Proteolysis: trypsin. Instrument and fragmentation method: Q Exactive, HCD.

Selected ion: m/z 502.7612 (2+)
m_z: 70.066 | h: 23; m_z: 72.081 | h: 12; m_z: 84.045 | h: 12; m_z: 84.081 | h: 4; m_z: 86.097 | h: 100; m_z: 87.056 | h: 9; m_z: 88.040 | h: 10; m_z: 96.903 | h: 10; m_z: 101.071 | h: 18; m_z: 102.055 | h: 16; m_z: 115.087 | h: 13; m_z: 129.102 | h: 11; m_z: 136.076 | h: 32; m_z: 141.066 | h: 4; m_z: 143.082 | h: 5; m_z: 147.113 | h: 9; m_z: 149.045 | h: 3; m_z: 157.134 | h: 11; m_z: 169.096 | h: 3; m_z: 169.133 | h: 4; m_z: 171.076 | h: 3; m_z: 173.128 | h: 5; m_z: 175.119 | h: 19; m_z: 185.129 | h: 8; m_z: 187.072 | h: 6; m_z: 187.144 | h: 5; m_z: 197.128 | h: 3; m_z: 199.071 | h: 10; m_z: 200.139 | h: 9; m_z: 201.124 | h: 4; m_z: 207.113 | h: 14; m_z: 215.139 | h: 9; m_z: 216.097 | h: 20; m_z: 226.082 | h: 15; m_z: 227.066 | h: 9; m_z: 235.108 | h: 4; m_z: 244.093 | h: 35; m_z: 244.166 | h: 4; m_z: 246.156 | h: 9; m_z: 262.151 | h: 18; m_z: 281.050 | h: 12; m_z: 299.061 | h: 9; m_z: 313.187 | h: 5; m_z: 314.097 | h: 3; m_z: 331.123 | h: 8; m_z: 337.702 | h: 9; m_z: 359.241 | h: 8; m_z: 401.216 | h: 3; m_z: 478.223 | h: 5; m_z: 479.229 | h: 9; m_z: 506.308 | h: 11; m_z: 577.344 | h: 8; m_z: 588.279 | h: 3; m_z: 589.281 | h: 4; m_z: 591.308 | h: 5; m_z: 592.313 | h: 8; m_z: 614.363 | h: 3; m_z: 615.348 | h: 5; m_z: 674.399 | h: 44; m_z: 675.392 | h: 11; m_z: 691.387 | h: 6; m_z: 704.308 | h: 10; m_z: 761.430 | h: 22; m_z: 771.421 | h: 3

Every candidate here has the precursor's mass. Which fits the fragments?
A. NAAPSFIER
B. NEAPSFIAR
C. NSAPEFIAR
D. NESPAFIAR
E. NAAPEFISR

D, i.e. NESPAFIAR.

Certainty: 99%
Interpreted peaks: imm(P) 70.066, imm(E-H2O) 84.045, imm(L/I) 86.097, a1 87.056, imm(E) 102.055, internal IA-CO 157.134, internal PA 169.096, y1 175.119, internal IA 185.129, a2 216.097, b2-H2O 226.082, b2-NH3 227.066, b2 244.093, y2 246.156, b3-NH3 314.097, b3 331.123, y6^2 337.702, y3 359.241, y4 506.308, y5 577.344, y6 674.399, y7 761.430